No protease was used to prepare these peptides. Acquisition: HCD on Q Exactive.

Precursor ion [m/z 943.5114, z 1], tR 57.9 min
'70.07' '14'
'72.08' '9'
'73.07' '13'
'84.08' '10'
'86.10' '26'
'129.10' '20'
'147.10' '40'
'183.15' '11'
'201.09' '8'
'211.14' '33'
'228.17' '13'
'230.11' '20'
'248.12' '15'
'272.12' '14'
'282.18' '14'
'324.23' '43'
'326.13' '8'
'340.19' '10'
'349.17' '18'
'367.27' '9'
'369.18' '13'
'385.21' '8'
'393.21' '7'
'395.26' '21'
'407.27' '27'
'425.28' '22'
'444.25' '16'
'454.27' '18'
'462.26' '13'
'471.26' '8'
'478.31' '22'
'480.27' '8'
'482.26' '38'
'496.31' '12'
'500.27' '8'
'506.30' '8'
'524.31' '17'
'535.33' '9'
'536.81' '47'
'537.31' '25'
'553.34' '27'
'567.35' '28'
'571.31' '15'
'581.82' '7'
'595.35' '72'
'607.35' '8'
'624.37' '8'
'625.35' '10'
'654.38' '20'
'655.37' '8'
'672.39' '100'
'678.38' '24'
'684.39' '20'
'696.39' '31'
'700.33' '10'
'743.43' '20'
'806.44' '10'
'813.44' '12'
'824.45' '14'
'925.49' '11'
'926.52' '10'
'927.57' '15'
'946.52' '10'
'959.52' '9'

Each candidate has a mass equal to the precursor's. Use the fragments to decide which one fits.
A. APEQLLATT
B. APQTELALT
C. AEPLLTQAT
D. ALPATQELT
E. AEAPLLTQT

E.

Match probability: 99%
Peak identities: 70.07 Imm-P, 86.10 Imm-L/I, 183.15 int. PL-CO, 201.09 b2, 211.14 int. PL, 230.11 y2-H2O, 248.12 y2, 272.12 b3, 282.18 int. APL, 324.23 int. PLL, 349.17 y3, 369.18 b4, 395.26 int. APLL, 425.28 int. PLLT, 444.25 y4-H2O, 454.27 a5, 462.26 y4, 482.26 b5, 553.34 int. PLLTQ, 567.35 a6, 595.35 b6, 654.38 y6-H2O, 672.39 y6, 678.38 b7-H2O, 696.39 b7, 743.43 y7, 806.44 b8-H2O, 824.45 b8, 925.49 parent-H2O